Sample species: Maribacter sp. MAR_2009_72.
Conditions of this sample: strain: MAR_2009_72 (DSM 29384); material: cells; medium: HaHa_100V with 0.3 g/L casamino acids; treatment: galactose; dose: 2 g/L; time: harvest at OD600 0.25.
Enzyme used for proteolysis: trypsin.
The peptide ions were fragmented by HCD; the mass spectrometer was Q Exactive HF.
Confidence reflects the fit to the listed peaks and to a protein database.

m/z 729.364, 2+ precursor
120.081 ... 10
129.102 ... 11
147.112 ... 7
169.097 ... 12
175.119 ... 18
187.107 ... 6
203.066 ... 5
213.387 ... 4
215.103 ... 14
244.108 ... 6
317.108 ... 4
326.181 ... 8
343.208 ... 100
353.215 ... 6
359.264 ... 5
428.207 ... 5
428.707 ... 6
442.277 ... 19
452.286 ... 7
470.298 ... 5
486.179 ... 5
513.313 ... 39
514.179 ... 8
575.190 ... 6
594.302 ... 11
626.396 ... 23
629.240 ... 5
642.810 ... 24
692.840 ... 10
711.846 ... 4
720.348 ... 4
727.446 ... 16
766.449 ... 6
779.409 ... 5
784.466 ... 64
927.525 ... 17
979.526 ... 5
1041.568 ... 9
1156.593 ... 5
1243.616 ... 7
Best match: VDSDNE(+14.02)GTIAVPAR, probability 90%
PTMs: methylation on E6
Elemental formula: C60H100N18O24
Theoretical neutral mass: 1456.7158 Da
Explained intensity: 72%
Fragment matches: 169.097 = PA internal; 175.119 = y1; 187.107 = a2; 203.066 = DS internal; 215.103 = b2; 317.108 = SDN internal; 326.181 = y3-NH3; 343.208 = y3; 442.277 = y4; 513.313 = y5; 514.179 = b5-NH3; 626.396 = y6; 727.446 = y7; 766.449 = y8-H2O; 784.466 = y8; 927.525 = y9; 1041.568 = y10; 1156.593 = y11; 1243.616 = y12